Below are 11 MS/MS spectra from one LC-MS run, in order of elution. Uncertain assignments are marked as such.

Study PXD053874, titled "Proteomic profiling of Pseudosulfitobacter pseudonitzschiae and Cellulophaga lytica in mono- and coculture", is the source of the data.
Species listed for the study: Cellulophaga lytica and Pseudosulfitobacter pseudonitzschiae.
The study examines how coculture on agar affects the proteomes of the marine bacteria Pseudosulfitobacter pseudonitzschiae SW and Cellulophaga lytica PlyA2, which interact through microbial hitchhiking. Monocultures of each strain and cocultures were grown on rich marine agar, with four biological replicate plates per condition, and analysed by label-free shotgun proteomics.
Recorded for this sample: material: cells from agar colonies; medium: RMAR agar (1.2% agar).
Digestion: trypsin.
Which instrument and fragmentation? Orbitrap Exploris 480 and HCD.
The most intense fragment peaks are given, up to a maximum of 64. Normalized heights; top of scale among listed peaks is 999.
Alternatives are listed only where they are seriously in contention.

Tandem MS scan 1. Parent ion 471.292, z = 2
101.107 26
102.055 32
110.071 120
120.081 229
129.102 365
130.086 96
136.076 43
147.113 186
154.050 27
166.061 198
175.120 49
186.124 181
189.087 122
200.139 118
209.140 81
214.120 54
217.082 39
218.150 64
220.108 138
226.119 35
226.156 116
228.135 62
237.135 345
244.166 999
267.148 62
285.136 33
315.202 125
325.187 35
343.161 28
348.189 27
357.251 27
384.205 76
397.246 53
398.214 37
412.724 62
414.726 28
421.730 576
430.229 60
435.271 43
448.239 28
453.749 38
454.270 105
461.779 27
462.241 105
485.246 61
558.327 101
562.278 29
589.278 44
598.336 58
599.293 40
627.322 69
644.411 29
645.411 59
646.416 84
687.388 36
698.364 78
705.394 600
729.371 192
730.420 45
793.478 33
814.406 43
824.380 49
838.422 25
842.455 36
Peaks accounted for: nothing assigned
What it could be: unknown
Part of the spectrum fits: VHFKDAPK [z=2] - y1 147.113, b2 237.135, y2 244.166, y3 315.202, b3 384.205, y4 430.229, y5 558.327, b5 627.322, b6 698.364, y6 705.394, y7 842.455

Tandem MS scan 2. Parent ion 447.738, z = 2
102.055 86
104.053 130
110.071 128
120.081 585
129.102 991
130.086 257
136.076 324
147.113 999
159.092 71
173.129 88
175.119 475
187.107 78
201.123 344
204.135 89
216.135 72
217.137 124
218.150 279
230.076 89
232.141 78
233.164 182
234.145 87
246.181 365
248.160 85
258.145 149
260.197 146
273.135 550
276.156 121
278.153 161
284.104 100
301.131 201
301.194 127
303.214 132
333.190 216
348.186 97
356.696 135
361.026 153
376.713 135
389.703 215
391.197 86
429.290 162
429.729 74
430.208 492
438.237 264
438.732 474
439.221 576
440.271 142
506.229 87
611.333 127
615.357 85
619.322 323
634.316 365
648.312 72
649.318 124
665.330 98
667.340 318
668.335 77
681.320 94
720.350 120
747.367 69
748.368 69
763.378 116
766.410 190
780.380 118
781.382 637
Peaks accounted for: immonium E 102.055, immonium F 120.081, y1-H2O 129.102, y1-NH3 130.086, y1 147.113, a2 233.164, y2-H2O 258.145, y2 276.156, b3 348.186, y6(2+) 391.197, precursor-H2O(2+) 438.732, precursor-NH3(2+) 439.221, b5 619.322, y5 634.316, b6 748.368, y6-H2O 763.378, y6 781.382
What it could be: {"IFSRDEK": "70%"}

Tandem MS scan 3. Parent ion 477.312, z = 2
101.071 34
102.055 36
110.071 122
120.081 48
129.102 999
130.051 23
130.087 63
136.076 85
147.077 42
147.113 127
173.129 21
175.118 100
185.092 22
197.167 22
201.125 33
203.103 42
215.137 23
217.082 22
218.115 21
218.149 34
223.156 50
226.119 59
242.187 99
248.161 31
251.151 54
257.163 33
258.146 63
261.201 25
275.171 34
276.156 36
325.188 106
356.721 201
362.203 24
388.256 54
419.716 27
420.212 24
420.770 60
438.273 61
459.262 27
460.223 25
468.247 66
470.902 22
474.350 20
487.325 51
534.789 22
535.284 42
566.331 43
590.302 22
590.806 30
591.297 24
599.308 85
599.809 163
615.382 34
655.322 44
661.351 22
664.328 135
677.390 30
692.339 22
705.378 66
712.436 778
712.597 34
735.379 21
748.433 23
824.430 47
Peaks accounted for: immonium Q 101.071, y1-H2O 129.102, y1-NH3 130.087, y1 147.113, b2 242.187, y2-H2O 257.163, y2-NH3 258.146, y2 275.171, internal-PQV 325.188, y6(2+) 356.721, y3 388.256, y7(2+) 420.770, internal-PQVI 438.273, y4 487.325, internal-PQVIQ 566.331, y5 615.382, y6 712.436
What it could be: {"LKPQVIQK": "99%"}
Mods: none; Formula: C44H80N12O11; Intensity explained: 58%; Source protein: Probable GTP-binding protein EngB (engB, F0RDS3); Order not fixed by the main ion series: none

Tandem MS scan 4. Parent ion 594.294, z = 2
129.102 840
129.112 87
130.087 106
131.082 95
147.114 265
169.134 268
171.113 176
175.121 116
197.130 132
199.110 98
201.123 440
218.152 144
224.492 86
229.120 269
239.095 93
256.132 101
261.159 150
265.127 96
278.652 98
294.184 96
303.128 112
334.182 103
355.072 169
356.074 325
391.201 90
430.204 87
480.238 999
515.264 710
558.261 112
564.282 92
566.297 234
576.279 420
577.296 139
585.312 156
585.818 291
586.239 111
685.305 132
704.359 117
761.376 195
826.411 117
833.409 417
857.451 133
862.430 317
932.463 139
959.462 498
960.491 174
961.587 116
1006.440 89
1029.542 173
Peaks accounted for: y1-H2O 129.102, y1-NH3 130.087, y1 147.114, a2 201.123, b2 229.120, y8(2+) 480.238, internal-PTEEE 586.239, b6 685.305, y6 761.376, y7 862.430, y8 959.462
What it could be: {"VEPTEEEVQK": "80%"}

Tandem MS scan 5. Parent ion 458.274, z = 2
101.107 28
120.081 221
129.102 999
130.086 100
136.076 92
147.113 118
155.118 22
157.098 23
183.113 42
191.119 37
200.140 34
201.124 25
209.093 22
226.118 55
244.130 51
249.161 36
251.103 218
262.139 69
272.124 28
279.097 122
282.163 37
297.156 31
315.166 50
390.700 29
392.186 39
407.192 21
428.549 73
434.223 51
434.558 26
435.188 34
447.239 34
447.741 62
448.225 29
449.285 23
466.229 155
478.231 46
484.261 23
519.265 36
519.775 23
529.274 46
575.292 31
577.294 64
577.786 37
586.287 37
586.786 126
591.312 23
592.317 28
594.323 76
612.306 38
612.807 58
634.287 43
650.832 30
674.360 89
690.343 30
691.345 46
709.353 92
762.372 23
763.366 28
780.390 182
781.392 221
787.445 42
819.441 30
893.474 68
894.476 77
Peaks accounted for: a1 101.107, y1-H2O 129.102, y1-NH3 130.086, y1 147.113, y3 447.239, y5 674.360, y6 787.445
What it could be: {"KLINNWK": "65%"}
Further peaks fit a co-eluting peptide: AKDYIADKGFDK [z=3] - b2 200.140, y2 262.139, b3 315.166, y4 466.229, b4 478.231, b5 591.312, y5 594.323, y6 709.353, y7 780.390, y8 893.474

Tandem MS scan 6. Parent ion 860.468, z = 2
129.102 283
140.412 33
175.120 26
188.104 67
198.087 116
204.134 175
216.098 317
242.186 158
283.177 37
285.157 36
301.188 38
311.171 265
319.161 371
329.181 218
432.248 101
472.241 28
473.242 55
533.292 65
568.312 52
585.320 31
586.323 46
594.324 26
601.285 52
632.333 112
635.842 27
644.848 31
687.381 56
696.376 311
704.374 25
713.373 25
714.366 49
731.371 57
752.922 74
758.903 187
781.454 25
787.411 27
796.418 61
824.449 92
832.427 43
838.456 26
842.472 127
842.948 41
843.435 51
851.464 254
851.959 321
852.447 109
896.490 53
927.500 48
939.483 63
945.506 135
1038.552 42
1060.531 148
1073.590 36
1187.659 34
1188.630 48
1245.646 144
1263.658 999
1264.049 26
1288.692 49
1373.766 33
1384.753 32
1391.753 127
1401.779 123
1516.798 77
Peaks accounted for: nothing assigned
What it could be: none found
Part of the spectrum fits: NTIKPQVDKYTINGK [z=2] - y2 204.134, b2 216.098, b3 329.181, b7 781.454, b8 896.490, b11 1288.692, b12 1401.779

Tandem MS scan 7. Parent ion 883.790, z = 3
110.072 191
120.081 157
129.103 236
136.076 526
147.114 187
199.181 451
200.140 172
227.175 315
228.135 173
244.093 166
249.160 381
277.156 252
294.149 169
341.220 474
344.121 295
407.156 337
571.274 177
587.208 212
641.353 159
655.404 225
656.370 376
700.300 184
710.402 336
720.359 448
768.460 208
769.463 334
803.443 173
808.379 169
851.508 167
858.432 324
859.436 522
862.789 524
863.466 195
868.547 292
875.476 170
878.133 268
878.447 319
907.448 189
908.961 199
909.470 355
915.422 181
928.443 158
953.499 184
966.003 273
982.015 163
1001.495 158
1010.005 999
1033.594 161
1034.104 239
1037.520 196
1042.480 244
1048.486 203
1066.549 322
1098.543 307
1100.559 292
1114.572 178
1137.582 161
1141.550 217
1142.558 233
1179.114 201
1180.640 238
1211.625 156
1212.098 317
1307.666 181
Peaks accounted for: nothing assigned
What it could be: unknown

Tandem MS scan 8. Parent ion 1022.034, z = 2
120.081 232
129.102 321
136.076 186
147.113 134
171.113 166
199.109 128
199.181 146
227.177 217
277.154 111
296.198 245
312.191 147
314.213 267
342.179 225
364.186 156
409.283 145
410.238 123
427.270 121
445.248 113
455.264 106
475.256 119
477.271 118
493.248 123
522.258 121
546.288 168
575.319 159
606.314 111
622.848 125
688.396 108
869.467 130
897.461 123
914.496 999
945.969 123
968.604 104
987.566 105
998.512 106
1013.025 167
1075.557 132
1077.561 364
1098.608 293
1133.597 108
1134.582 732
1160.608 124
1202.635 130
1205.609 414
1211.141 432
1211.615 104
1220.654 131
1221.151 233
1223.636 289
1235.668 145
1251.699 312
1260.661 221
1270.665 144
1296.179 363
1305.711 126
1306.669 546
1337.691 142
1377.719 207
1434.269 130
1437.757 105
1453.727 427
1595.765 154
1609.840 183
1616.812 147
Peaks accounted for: immonium F 120.081, immonium Y 136.076, y15(2+) 869.467, y9 987.566, precursor-H2O(2+) 1013.025, y11 1251.699, y12 1437.757, y14 1609.840
What it could be: {"ASFKGDWYTTLTGDLVLR": "50%"}
Further peaks fit a co-eluting peptide: TPLYAVTGLTNLLLEENPTENQKEHLK [z=3] - y1 147.113, b2 199.109, b3 312.191, b4 475.256, y10 1223.636, y11 1337.691, y13 1595.765

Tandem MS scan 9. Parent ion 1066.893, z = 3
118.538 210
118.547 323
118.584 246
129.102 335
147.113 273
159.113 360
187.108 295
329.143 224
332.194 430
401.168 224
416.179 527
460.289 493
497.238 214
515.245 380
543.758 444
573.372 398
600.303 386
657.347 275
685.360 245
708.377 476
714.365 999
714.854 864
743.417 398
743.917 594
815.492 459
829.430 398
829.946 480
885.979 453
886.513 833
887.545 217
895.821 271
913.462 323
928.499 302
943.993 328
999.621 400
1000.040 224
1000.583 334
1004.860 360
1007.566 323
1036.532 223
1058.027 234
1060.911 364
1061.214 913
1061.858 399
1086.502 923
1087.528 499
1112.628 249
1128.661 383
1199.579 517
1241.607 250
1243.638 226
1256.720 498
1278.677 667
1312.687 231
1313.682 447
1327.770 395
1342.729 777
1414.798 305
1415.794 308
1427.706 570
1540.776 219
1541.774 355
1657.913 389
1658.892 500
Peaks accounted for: nothing assigned
What it could be: unidentified

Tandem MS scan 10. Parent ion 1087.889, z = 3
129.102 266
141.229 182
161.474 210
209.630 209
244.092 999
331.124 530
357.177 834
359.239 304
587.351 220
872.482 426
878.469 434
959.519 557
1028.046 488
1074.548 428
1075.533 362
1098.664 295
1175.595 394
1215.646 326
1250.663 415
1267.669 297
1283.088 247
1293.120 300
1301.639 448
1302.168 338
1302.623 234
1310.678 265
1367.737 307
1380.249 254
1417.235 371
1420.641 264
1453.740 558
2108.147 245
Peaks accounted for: b2 244.092, b3 357.177, y3 359.239, y5 587.351, y8 872.482, y9 959.519, y19(2+) 1028.046, y10 1074.548, y11 1175.595
What it could be: {"NEIFQMAMLEPKLAILDETDSGLDIDALR": "90%"}
Mods: none; Formula: C142H233N35O48S2; Intensity explained: 39%; Source protein: FeS assembly ATPase SufC (Celly_1514, F0R9K6); Order not fixed by the main ion series: N1-E2, F4-E10, P11-E18, G22-D24, I25-D26, A27-R29

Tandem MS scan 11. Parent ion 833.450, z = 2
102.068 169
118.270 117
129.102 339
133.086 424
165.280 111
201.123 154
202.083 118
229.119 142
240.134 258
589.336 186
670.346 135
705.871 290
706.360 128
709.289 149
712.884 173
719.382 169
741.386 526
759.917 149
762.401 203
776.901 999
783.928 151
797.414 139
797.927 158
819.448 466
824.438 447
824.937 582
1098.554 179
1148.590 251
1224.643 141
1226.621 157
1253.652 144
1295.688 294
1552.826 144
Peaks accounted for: nothing assigned
What it could be: unidentified